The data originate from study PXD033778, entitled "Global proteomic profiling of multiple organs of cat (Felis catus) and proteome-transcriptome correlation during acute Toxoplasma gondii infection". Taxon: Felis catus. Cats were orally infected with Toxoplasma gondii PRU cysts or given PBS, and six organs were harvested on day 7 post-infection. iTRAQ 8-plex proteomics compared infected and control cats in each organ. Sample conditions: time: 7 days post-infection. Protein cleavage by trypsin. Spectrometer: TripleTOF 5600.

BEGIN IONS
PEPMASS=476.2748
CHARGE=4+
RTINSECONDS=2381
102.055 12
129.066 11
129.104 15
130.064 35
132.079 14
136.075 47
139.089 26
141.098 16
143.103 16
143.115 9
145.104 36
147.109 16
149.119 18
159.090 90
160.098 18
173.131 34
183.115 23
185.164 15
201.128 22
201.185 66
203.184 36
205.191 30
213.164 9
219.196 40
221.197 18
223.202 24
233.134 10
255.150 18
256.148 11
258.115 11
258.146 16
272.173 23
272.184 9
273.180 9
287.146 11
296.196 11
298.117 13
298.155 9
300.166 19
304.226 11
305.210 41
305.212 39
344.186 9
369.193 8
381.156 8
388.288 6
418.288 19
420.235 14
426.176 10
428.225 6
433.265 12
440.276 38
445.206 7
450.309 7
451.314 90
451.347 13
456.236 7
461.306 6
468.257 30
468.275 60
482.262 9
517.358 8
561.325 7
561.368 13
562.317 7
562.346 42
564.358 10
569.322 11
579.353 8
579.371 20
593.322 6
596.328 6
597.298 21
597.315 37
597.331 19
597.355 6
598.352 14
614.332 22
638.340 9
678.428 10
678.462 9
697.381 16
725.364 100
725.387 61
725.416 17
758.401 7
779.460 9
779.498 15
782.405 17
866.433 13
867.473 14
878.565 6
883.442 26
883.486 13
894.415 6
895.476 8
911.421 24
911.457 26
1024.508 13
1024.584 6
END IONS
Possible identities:
  [iTRAQ8plex]-YEQWIVTVQK[iTRAQ8plex], confident, 99%
Theoretical neutral mass: 1901.0872 Da
Precursor error: -9.0 ppm
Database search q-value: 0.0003
Source protein: RNA helicase (DNAI3, A0ABI7X8E1)
Position in protein: 468-477
Neutral mass: 1901.070 Da
Annotated peaks:
Imm-E 102.055
Imm-Y 136.075
Imm-W 159.090
whole tag 305.212
a(1)+ 440.276
y(1)+ 451.314
b(1)+ 468.275
y(2)-H2O+ 561.368
y(2)-NH3+ 562.346
a(2)+ 569.322
y(2)+ 579.371
b(2)+ 597.315
a(3)+ 697.381
b(3)+ 725.387
y(4)+ 779.498
y(5)+ 878.565
b(4)-NH3+ 894.415
b(4)+ 911.457